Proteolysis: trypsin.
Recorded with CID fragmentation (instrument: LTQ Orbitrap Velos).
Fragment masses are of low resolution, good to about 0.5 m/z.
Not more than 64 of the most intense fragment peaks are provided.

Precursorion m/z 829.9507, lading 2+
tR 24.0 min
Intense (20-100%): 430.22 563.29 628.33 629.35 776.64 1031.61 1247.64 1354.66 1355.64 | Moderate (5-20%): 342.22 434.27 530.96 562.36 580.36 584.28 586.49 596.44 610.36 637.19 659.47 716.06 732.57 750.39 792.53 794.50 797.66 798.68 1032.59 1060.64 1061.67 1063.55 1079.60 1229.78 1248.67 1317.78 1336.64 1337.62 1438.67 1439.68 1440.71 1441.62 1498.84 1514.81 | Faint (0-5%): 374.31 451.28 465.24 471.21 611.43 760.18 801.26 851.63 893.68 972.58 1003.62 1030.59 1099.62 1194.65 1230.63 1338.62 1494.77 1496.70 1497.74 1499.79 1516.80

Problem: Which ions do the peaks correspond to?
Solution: {"628.33": "y6", "1031.61": "b6", "629.35": "y6 M+1", "430.22": "y4", "716.06": "y10^2", "1032.59": "b6 M+1", "610.36": "y6-H2O", "1060.64": "y7", "1229.78": "b8", "530.96": "y7^2", "659.47": "y9^2", "342.22": "b3", "1061.67": "y7 M+1", "1317.78": "y9", "1230.63": "b8 M+1", "471.21": "b4", "1003.62": "a6"}

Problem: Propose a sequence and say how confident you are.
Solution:
#1 (ac)-GEIEQK(itraq8)PTPASR (0.99)

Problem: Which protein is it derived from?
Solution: FERM, ARHGEF and pleckstrin domain-containing protein 1 (Farp1, F1LYQ8, Rattus norvegicus), residues 2 to 13.

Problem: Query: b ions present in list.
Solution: b3, b4, b6 and b8.

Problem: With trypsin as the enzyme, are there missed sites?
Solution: No, none.